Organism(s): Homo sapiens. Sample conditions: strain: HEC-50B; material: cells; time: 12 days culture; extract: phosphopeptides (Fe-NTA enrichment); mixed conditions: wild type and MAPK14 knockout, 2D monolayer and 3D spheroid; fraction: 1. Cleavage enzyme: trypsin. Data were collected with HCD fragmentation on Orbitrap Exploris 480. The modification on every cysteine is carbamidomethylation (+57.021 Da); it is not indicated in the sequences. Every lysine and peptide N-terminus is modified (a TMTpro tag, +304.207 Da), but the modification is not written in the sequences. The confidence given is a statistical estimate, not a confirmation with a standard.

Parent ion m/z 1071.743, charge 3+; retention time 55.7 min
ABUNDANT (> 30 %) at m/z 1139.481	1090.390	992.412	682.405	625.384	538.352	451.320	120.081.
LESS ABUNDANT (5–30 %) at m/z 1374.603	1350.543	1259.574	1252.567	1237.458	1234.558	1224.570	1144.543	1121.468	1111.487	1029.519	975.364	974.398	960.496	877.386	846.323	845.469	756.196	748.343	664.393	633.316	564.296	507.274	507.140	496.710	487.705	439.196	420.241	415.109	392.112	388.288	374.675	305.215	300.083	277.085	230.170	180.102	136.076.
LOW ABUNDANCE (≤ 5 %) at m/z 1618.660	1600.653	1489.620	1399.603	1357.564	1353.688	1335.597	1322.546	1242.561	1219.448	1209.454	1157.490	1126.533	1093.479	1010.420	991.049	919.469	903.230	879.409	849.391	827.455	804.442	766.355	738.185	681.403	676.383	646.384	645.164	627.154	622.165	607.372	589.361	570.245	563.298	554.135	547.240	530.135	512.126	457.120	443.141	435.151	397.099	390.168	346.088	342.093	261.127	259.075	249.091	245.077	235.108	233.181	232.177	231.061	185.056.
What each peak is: 451.320 = y1, 538.352 = y2, 625.384 = y3, 682.405 = y4, 845.469 = y5, 960.496 = y6, 420.241 = b1, 507.274 = b2, 564.296 = b3, 846.323 = b5, 975.364 = b6, 1090.390 = b7, 1237.458 = b8, 1350.543 = b9, 607.372 = y3-H2O, 664.393 = y4-H2O, 827.455 = y5-H2O, 1029.519 = y7-H3PO4, 1144.543 = y8-H3PO4, 1259.574 = y9-H3PO4, 1374.603 = y10-H3PO4, 1489.620 = y11-H3PO4, 1618.660 = y12-H3PO4, 633.316 = b4-H3PO4, 748.343 = b5-H3PO4, 877.386 = b6-H3PO4, 992.412 = b7-H3PO4, 1139.481 = b8-H3PO4, 1219.448 = b8-H2O, 1252.567 = b9-H3PO4, 1399.603 = b10-H3PO4, 1322.546 = a9, 231.061 = internal DD, 245.077 = internal DE, 249.091 = internal M(+15.99)E-CO, 259.075 = internal M(+15.99)E-H2O, 261.127 = internal LM(+15.99), 277.085 = internal M(+15.99)E, 346.088 = internal DDD, 390.168 = internal LM(+15.99)E, 392.112 = internal M(+15.99)ED, 507.140 = internal M(+15.99)EDD, 120.081 = imm(F), 136.076 = imm(Y), 305.215 = whole tag
Proposed peptide: DSGS(+79.97)DEDFLM(+15.99)EDDDDS(+79.97)DYGSSK (0.99)
Calculated mass: 3212.2075 Da; Bonds covered: 14 of 21; Protein: Nuclear ubiquitous casein and cyclin-dependent kinase substrate 1 (NUCKS1, Q9H1E3); Measured neutral mass: 3212.207 Da